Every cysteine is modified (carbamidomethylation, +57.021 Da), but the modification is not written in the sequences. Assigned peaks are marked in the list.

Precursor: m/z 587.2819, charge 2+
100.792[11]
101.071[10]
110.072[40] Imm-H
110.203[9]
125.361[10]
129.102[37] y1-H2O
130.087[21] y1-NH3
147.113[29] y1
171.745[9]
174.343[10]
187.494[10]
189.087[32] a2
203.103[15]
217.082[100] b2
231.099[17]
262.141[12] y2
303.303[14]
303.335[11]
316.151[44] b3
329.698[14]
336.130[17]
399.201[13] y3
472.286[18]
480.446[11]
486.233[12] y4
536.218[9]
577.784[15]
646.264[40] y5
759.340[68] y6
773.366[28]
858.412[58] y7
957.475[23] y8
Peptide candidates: {"SEVVLCSHDK": "high"}
Chemical formula: C48H80N14O18S
Theoretical neutral mass: 1172.5496 Da
Mass error: -0.3 ppm
Intensity explained: 69%
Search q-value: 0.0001
Order not shown by the fragments: S1-E2

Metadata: Digested with trypsin. Fragmentation technique: HCD.